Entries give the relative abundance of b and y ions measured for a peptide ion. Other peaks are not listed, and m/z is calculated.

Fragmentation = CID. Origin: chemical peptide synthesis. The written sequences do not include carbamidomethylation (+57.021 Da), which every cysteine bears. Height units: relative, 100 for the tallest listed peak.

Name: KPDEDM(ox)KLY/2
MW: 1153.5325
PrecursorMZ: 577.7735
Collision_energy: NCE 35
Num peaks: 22
182.081 6 y1
226.155 12 b2
295.165 20 y2
341.182 7 b3
343.165 1 y5^2
366.647 1 b6^2
407.686 1 y6^2
423.260 7 y3
430.695 16 b7^2
465.200 11 y7^2
470.225 12 b4
487.237 100 b8^2
513.726 9 y8^2
570.296 26 y4
585.251 19 b5
685.323 2 y5
732.287 10 b6
814.365 7 y6
860.382 41 b7
929.392 11 y7
973.466 3 b8
1026.445 11 y8

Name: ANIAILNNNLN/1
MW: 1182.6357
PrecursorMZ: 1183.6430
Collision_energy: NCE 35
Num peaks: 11
483.293 5 b5
588.274 10 y5
596.377 9 b6
701.358 30 y6
710.420 7 b7
814.442 15 y7
824.462 11 b8
885.479 8 y8
938.505 19 b9
998.563 7 y9
1051.589 100 b10

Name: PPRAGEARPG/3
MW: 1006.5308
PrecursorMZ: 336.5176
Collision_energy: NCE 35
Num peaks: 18
173.092 13 y2
195.113 4 b2
200.619 3 y4^2
211.629 14 b4^2
240.140 21 b5^2
265.140 1 y5^2
293.651 4 y6^2
304.661 69 b6^2
329.193 9 y3
400.230 77 y4
418.230 22 b8^2
422.251 16 b4
455.746 100 y9^2
479.272 20 b5
529.273 12 y5
586.294 15 y6
608.315 5 b6
657.331 3 y7

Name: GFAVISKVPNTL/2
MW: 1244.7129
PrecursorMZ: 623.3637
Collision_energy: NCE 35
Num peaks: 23
205.097 4 b2
276.134 15 b3
347.193 10 y3
375.203 22 b4
436.266 1 y8^2
444.245 76 y4
485.800 2 y9^2
488.287 25 b5
507.293 1 b10^2
521.319 5 y10^2
543.314 22 y5
557.816 15 b11^2
575.319 19 b6
594.853 11 y11^2
671.409 22 y6
703.414 17 b7
758.441 50 y7
802.482 100 b8
871.525 51 y8
899.535 2 b9
970.593 7 y9
1013.578 3 b10
1041.630 1 y10

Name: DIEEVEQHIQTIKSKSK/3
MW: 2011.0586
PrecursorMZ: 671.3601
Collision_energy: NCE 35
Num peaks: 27
229.118 5 b2
358.161 6 b3
449.272 2 y4
460.282 2 y8^2
487.203 8 b4
516.824 3 y9^2
547.262 2 b9^2
577.367 7 y5
585.354 8 y10^2
586.272 5 b5
611.291 3 b10^2
649.383 27 y11^2
661.815 17 b11^2
690.451 3 y6
713.904 29 y12^2
715.314 4 b6
718.357 2 b12^2
763.438 28 y13^2
791.499 4 y7
827.960 43 y14^2
843.373 2 b7
889.968 3 b15^2
892.481 100 y15^2
919.557 2 y8
933.484 8 b16^2
980.432 2 b8
1093.516 2 b9

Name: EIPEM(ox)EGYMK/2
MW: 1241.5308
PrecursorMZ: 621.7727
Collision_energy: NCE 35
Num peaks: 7
243.134 2 b2
469.229 1 b4
500.709 100 y8^2
557.251 2 y9^2
965.392 1 b8
1000.411 15 y8
1096.433 2 b9

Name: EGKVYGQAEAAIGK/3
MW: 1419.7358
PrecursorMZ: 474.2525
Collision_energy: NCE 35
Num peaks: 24
187.071 1 b2
204.134 27 y2
230.150 4 y5^2
294.671 14 y6^2
317.218 26 y3
330.190 55 y7^2
381.693 4 b7^2
388.255 35 y4
394.219 15 y8^2
414.235 9 b4
417.211 5 b8^2
422.730 22 y9^2
459.293 74 y5
481.733 3 b9^2
504.261 7 y10^2
517.251 3 b10^2
552.770 3 b11^2
577.298 1 b5
588.335 97 y6
609.312 3 b12^2
634.320 5 b6
646.354 1 y13^2
659.372 100 y7
762.378 1 b7

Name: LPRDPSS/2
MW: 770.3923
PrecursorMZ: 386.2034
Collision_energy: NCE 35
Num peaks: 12
193.082 2 y2
211.144 3 b2
290.135 34 y3
329.661 61 y6^2
333.682 100 b6^2
367.245 4 b3
405.162 2 y4
482.272 43 b4
561.263 14 y5
579.325 9 b5
658.315 36 y6
666.357 32 b6

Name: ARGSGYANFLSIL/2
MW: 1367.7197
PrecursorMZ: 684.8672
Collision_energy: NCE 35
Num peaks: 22
228.146 1 b2
245.186 12 y2
296.646 2 b6^2
332.218 6 y3
372.199 1 b4
429.220 5 b5
445.302 7 y4
462.720 5 b9^2
519.262 20 b10^2
562.778 37 b11^2
592.284 23 b6
619.320 100 b12^2
649.349 7 y12^2
663.321 20 b7
706.413 3 y6
777.364 16 b8
924.432 20 b9
997.535 1 y9
1037.516 56 b10
1124.548 36 b11
1141.589 1 y11
1237.632 2 b12

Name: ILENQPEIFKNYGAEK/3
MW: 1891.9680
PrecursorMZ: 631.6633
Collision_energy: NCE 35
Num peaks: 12
227.175 4 b2
535.287 1 y9^2
598.320 3 b5
599.809 2 y10^2
648.335 14 y11^2
681.320 1 y6
712.364 3 y12^2
745.388 2 b12^2
769.386 19 y13^2
833.907 100 y14^2
873.938 2 b15^2
890.449 17 y15^2